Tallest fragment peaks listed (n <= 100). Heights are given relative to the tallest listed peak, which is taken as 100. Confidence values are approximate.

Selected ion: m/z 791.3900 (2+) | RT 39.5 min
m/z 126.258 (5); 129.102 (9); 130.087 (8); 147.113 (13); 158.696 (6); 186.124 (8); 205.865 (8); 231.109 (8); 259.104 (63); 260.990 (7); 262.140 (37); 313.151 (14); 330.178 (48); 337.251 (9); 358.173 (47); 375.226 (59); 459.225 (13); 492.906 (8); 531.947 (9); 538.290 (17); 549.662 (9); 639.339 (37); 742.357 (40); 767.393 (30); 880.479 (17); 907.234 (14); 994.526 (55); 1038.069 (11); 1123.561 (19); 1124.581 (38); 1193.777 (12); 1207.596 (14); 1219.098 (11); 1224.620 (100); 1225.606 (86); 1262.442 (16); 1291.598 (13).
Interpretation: SGNVTENLQTYIDK (0.99)
PTMs: none | Molecular formula: C67H108N18O26 | Calculated mass: 1580.7682 Da | Mass error: -1.7 ppm | Explained intensity: 65% | Precursor neutral mass: 1580.765 Da | Residues whose order the peaks leave open: S1-N3
Ions assigned:
1224.62  y10
259.10  b3
375.23  y3
994.53  y8
330.18  a4
358.17  b4
639.34  y5
262.14  y2
767.39  y6
1123.56  y9
880.48  y7
538.29  y4
1207.60  y10-NH3
147.11  y1
459.23  b5
129.10  y1-H2O
130.09  y1-NH3
231.11  a3

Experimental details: The sample comes from Homo sapiens. Fragmentation technique: HCD.